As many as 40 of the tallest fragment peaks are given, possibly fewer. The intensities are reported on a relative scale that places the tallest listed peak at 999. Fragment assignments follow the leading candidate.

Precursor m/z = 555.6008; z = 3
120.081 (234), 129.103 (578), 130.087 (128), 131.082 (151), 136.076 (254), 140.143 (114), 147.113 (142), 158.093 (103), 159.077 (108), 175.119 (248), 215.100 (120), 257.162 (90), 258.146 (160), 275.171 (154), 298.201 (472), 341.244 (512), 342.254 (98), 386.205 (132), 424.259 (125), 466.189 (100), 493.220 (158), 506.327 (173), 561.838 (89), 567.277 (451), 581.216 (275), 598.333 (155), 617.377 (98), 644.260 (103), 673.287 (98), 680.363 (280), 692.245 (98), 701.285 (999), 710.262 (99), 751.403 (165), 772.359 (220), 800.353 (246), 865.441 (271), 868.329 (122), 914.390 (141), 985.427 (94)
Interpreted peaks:
mz,ion
147.113,y1+
275.171,y2+
567.277,y4+
680.363,y5+
751.403,y6+
865.441,y7+
644.260,b6+
701.285,b7+
800.353,b8+
914.390,b9+
985.427,b10+
493.220,b10++
129.103,y1-H2O+
130.087,y1-NH3+
257.162,y2-H2O+
258.146,y2-NH3+
386.205,y3-H2O+
673.287,a7+
772.359,a8+
136.076,imm(Y)
Putative peptide: RDEEGGGVNALYEQK
Confidence in the match: 0.99
Modifications: none
Chemical formula: C69H109N21O27
Calculated mass: 1663.7802 Da
Mass error: +0.2 ppm
Share of listed intensity explained: 58%
Bonds covered: 8 of 14
Protein: Uncharacterized protein (Esi_0006_0221, D8LQP1)
Protein positions: 207-221

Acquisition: The sample derives from Ectocarpus siliculosus. Peptides were produced with trypsin as the protease. Acquisition: HCD on Q Exactive HF-X.